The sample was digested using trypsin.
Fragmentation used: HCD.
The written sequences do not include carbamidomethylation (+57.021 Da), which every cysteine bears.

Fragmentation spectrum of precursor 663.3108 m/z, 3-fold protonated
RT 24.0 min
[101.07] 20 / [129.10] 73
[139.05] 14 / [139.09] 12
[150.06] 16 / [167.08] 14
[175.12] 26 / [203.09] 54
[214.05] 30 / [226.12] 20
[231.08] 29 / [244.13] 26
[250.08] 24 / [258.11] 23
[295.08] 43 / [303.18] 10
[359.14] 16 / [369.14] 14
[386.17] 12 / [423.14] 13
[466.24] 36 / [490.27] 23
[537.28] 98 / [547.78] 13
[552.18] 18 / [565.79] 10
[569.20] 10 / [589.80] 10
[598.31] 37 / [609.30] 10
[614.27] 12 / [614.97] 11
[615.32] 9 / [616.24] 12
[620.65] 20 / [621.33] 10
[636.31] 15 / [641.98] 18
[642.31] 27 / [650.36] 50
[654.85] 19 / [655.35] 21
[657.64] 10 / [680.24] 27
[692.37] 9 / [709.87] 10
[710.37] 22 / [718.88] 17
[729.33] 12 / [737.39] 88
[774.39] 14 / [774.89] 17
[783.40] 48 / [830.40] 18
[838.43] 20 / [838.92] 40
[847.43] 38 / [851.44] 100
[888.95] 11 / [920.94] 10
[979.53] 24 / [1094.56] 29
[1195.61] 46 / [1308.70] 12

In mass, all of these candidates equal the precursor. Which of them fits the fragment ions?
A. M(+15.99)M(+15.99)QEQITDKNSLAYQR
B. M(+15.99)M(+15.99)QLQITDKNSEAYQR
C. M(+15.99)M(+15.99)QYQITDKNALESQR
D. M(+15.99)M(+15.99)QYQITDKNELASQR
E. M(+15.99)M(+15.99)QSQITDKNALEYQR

Option A: M(+15.99)M(+15.99)QEQITDKNSLAYQR.

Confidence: very high
Peak assignments: 175.12 = y1 | 303.18 = y2 | 466.24 = y3 | 537.28 = y4 | 650.36 = y5 | 737.39 = y6 | 851.44 = y7 | 979.53 = y8 | 490.27 = y8^2 | 1094.56 = y9 | 547.78 = y9^2 | 1195.61 = y10 | 598.31 = y10^2 | 1308.70 = y11 | 654.85 = y11^2 | 718.88 = y12^2 | 783.40 = y13^2 | 847.43 = y14^2 | 920.94 = y15^2 | 295.08 = b2 | 423.14 = b3 | 552.18 = b4 | 680.24 = b5 | 589.80 = y10-17^2 | 709.87 = y12-18^2 | 710.37 = y12-17^2 | 774.39 = y13-18^2 | 838.43 = y14-18^2 | 838.92 = y14-17^2 | 888.95 = y15-64^2 | 231.08 = b2-64 | 359.14 = b3-64 | 616.24 = b5-64 | 729.33 = b6-64 | 641.98 = p-64^3 | 657.64 = p-17^3 | 244.13 = DK internal | 258.11 = QE internal | 386.17 = QEQ internal | 101.07 = imm(Q) | 642.31 = p-64^3 isotope | 655.35 = y11^2 isotope | 774.89 = y13-18^2 isotope